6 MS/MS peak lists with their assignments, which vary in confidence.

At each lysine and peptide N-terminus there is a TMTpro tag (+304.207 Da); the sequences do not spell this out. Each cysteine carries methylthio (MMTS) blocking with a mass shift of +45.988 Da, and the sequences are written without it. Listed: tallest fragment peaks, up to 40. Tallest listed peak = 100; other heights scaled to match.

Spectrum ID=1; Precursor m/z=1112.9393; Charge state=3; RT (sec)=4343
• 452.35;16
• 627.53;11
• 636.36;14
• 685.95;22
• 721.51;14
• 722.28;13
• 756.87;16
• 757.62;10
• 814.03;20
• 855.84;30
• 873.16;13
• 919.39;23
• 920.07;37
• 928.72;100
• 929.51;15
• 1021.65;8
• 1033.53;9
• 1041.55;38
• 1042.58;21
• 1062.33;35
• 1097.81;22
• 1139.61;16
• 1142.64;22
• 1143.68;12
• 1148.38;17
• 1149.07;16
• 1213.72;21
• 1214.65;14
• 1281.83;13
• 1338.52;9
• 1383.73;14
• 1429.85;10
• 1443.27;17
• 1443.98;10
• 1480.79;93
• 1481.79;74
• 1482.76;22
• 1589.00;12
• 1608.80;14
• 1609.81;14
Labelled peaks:
1041.55,y10
1142.64,y11
1213.72,y12
1383.73,y14
1480.79,y15
452.35,b1
636.36,b3
1033.53,b7
685.95,b10²⁺
721.51,b11²⁺
756.87,b12²⁺
814.03,b13²⁺
928.72,b15²⁺
1062.33,b18²⁺
1097.81,b19²⁺
1148.38,b20²⁺
1281.83,b23²⁺
1338.52,b24²⁺
919.39,b15-H2O²⁺
1608.80,y16 or b13-H2O
1042.58,y10+i
1143.68,y11+i
1214.65,y12+i
1481.79,y15+i
Proposed peptide: FPSNSPVTHVAANTQPGLATPAVITVTANR picked at isotope +1
Conf.: 85%
Theoretical neutral mass: 3334.7958 Da | Protein's organism: Homo sapiens

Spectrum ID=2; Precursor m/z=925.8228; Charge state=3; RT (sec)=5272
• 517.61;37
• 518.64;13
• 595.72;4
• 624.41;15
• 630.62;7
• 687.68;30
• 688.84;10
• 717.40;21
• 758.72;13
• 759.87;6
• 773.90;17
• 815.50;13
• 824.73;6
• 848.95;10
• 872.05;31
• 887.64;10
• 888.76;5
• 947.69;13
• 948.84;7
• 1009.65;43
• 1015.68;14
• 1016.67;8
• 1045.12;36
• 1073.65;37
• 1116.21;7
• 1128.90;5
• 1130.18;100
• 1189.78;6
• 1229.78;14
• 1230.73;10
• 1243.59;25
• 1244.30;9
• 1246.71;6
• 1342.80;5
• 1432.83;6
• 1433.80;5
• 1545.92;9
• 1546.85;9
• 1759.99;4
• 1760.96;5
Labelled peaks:
517.61,y4
630.62,y5
687.68,y6
758.72,y7
887.64,y8
1015.68,y9
1128.90,y10
1229.78,y11
1342.80,y12
947.69,b6
624.41,b9²⁺
773.90,b11²⁺
824.73,b12²⁺
1760.96,b13
1009.65,b15²⁺
1045.12,b16²⁺
1073.65,b17²⁺
1130.18,b18²⁺
1243.59,b20²⁺
815.50,b12-H2O²⁺
872.05,b13-H2O²⁺
518.64,y4+i
688.84,y6+i
759.87,y7+i
888.76,y8+i
948.84,b6+i
1016.67,y9+i
1230.73,y11+i
Proposed peptide: VEESVVN(deam)QGWITLQEAGINLDR
Conf.: 70%
Next best: VEESVVNQ(deam)GWITLQEAGINLDR (confidence 25%)
Same sequence; the site is what is uncertain.
Protein's organism: Escherichia coli

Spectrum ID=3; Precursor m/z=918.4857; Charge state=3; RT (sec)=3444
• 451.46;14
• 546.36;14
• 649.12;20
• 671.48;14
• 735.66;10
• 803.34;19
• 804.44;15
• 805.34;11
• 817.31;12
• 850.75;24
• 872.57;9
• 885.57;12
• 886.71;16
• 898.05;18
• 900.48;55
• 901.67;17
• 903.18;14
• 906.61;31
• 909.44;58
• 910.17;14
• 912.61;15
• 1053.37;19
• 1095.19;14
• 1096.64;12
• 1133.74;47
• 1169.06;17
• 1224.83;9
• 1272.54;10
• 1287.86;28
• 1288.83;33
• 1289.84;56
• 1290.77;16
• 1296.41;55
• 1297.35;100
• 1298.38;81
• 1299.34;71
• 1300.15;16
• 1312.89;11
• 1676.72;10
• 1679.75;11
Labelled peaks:
546.36,y4
803.34,y6
1053.37,y8
649.12,b4
671.48,b7²⁺
735.66,b8²⁺
1224.83,b16²⁺
1288.83,b17²⁺
909.44,b11-H2O²⁺
Proposed peptide: SLGSMKEENNHLQEELER picked at isotope +2
Conf.: 85%
Next best: SLGSMKEENN(deam)HLQEELER picked at isotope +1 (confidence 5%)
The extra dalton could be deamidation or an isotope peak.
Theoretical neutral mass: 2750.4154 Da | Protein's organism: Homo sapiens

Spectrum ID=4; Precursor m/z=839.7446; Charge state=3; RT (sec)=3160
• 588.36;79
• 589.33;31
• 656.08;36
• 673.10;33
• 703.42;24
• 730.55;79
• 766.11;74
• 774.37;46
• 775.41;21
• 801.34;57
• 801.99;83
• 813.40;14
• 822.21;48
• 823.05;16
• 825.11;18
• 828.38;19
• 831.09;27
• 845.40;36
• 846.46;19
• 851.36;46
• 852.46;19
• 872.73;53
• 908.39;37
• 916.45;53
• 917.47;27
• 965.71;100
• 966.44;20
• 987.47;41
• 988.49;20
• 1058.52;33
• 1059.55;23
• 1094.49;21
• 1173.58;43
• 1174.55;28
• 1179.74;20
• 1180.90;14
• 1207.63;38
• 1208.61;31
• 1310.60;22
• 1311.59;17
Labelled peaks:
588.36,y6
703.42,y7
774.37,y8
845.40,y9
916.45,y10
987.47,y11
1058.52,y12
1173.58,y13
1310.60,y14
656.08,y14²⁺
851.36,b5
908.39,b6
1094.49,b8
1207.63,b9
673.10,b10²⁺
730.55,b11²⁺
766.11,b12²⁺
801.34,b13²⁺
872.73,b15²⁺
965.71,b17²⁺
825.11,y18-H2O²⁺
589.33,y6+i
775.41,y8+i
846.46,y9+i
852.46,b5+i
917.47,y10+i
988.49,y11+i
1059.55,y12+i
1174.55,y13+i
1208.61,b9+i
1311.59,y14+i
Proposed peptide: SEQSN(deam)GSVLHDAAAAADSPAGTR
Conf.: 90%
Theoretical neutral mass: 2516.2064 Da | Protein's organism: Homo sapiens

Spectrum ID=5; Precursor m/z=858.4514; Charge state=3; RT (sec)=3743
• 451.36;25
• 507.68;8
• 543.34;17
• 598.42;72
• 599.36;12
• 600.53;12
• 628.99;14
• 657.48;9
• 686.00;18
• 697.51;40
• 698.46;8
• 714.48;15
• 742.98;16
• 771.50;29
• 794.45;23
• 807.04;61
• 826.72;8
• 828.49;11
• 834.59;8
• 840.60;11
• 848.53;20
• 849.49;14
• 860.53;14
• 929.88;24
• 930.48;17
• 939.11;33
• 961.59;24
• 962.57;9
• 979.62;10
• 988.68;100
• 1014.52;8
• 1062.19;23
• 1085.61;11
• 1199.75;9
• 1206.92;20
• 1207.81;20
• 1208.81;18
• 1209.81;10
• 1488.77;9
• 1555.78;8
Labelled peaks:
930.48,y8
1199.75,y10
600.53,y10²⁺
1555.78,y13
543.34,b2-H2O
742.98,b10²⁺ or y12²⁺
Proposed peptide: QQSDHDAERLREAIAELER picked at isotope +3
Conf.: 45%

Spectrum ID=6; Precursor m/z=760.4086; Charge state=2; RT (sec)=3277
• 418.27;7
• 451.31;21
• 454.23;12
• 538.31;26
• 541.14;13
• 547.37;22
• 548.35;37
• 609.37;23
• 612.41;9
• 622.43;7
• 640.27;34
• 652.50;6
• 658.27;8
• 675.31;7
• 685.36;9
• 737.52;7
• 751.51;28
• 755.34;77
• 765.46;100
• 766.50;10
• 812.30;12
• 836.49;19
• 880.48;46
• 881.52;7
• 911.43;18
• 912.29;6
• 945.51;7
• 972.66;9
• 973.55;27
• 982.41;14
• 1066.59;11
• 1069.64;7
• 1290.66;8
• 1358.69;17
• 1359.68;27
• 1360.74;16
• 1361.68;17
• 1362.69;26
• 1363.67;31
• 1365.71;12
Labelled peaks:
451.31,y1
538.31,y2
609.37,y3
765.46,y5
880.48,y6
1066.59,y8
454.23,b1
541.14,b2
640.27,b3
755.34,b4
812.30,b5
911.43,b6
982.41,b7
1069.64,b8
622.43,b3-H2O
612.41,a3
751.51,precursor-H2O²⁺
766.50,y5+i
881.52,y6+i
912.29,b6+i
Proposed peptide: CSVN(deam)GVASK
Conf.: 99%
Theoretical neutral mass: 1518.8031 Da | Protein's organism: Homo sapiens

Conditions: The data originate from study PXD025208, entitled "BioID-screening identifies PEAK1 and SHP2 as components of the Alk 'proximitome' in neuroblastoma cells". The sample was obtained from Homo sapiens. The digest was prepared with trypsin. The measurements used Orbitrap Fusion Lumos as the mass spectrometer and CID for fragmentation. Fragment m/z values are accurate only to about 0.5.